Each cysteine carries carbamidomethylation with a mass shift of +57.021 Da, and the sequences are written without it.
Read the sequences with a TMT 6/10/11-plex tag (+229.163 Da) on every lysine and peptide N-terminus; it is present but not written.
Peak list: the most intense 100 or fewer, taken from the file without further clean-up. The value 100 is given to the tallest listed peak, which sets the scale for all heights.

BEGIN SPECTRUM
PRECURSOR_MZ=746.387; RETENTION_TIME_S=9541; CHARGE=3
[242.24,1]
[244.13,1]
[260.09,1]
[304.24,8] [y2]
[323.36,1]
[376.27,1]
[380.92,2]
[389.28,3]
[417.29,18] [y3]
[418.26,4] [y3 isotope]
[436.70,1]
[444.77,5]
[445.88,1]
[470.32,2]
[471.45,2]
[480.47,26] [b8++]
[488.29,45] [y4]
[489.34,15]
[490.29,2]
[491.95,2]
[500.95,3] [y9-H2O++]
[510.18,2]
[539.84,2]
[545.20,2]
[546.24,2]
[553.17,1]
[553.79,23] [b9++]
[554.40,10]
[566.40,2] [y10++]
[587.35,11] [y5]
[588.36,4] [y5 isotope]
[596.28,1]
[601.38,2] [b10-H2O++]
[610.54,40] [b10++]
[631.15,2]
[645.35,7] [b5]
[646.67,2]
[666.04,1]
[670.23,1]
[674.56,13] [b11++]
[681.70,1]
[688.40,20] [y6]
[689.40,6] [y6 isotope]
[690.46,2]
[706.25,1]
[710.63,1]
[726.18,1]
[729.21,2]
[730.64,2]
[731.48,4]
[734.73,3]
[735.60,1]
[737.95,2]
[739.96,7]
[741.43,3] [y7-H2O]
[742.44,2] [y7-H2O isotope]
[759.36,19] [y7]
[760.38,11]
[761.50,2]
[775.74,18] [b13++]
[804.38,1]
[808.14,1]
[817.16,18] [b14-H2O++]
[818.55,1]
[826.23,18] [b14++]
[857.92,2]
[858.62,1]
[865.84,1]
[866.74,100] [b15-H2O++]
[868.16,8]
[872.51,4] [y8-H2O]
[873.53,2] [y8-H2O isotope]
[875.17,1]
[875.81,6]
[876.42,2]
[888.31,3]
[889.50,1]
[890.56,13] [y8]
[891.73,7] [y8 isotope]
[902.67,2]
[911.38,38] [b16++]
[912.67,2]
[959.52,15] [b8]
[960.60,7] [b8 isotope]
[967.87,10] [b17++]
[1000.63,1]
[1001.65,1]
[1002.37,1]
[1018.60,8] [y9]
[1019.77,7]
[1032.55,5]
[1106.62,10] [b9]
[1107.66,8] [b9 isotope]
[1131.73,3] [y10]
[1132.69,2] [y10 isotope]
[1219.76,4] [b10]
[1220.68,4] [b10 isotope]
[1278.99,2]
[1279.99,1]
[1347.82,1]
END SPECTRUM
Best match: SGDGVDQAFLQMATVALER
How sure: 99%
Modifications: only the fixed ones
Chemical formula: C93[13C]4H158N25[15N]O32S
Calculated mass: 2236.1361 Da
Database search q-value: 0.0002
Source protein: Ras-related protein Rab-7A (PAPYR_280, A0ABQ8UVA7)
Taxon: Paratrimastix pyriformis
Precursor neutral mass: 2236.139 Da

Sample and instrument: This sample is of Paratrimastix pyriformis origin. Experimental condition: material: cells; tmt channels: differential centrifugation subcellular fractions (LOPIT). Peptides were produced with trypsin as the protease. The peptide ions were fragmented by CID; the mass spectrometer was Orbitrap Fusion. Fragments were measured at unit resolution, so match them within 0.5 m/z.